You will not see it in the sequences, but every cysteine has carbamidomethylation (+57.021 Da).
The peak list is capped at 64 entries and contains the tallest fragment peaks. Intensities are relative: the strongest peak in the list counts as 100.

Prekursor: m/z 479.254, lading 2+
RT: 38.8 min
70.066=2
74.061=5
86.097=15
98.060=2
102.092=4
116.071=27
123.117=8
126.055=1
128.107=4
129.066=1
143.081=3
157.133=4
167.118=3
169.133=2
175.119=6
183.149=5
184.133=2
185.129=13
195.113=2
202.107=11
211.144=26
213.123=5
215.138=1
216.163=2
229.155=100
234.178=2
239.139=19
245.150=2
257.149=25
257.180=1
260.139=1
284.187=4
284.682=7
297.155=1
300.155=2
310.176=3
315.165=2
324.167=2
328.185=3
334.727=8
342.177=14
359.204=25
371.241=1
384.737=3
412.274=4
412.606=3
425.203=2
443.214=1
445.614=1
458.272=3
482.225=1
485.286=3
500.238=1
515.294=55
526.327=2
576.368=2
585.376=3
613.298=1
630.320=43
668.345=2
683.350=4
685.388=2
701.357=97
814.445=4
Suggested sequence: (ac)-TLADGVPSR
ID confidence: very likely
Next best: none in contention
Formula: C40H68N12O15; Calculated mass: 956.4927 Da; Share of listed intensity explained: 77%; Bond coverage: 7 of 8; Order not fixed by the main ion series: P7-S8
Marked peaks:
- imm. P, 70.066
- imm. T, 74.061
- imm. L/I, 86.097
- a1, 116.071
- internal LA-CO, 157.133
- y1, 175.119
- internal LA, 185.129
- a2, 229.155
- b2-H2O, 239.139
- b2, 257.149
- internal LAD, 300.155
- b3-H2O, 310.176
- b3, 328.185
- y3-NH3, 342.177
- y3, 359.204
- b4-H2O, 425.203
- b4, 443.214
- y4, 458.272
- b5-H2O, 482.225
- b5, 500.238
- y5, 515.294
- y6-NH3, 613.298
- y6, 630.320
- y7-H2O, 683.350
- y7, 701.357
- y8, 814.445

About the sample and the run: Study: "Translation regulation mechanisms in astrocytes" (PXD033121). The specimen is from Mus musculus. Digestion of the proteins employed trypsin. MS2 spectra: HCD, acquired on Q Exactive HF.